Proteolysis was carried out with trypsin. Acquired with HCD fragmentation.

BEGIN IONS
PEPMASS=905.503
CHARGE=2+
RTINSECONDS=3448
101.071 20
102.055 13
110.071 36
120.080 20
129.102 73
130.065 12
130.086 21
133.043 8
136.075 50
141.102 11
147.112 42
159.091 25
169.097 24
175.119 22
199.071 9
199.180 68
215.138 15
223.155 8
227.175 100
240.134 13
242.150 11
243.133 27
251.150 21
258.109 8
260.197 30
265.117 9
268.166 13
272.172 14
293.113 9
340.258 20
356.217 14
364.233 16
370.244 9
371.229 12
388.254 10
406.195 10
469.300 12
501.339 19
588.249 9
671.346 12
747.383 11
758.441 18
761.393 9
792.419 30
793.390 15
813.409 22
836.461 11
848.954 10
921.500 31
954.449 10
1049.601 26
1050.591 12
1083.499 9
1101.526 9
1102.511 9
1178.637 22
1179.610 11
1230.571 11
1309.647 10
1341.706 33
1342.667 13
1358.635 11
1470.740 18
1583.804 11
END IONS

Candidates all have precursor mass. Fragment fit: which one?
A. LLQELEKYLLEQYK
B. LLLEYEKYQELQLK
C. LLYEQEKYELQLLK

B; LLLEYEKYQELQLK. For the b and y ions, the match counts are 5 for A, 19 for B and 8 for C.

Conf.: 0.99
What each peak is:
m/z 147.112: y1
m/z 260.197: y2
m/z 388.254: y3
m/z 501.339: y4
m/z 758.441: y6
m/z 921.500: y7
m/z 1049.601: y8
m/z 1178.637: y9
m/z 1341.706: y10
m/z 671.346: y10++
m/z 1470.740: y11
m/z 1583.804: y12
m/z 792.419: y12++
m/z 848.954: y13++
m/z 227.175: b2
m/z 340.258: b3
m/z 469.300: b4
m/z 761.393: b6
m/z 1309.647: b10
m/z 129.102: y1-H2O
m/z 130.086: y1-NH3
m/z 370.244: y3-H2O
m/z 371.229: y3-NH3
m/z 199.180: a2
m/z 215.138: internal LE-CO
m/z 242.150: internal LQ
m/z 243.133: internal LE
m/z 258.109: internal QE
m/z 265.117: internal EY-CO
m/z 293.113: internal EY
m/z 356.217: internal LLE
m/z 406.195: internal LEY
m/z 101.071: imm(Q)
m/z 102.055: imm(E)
m/z 136.075: imm(Y)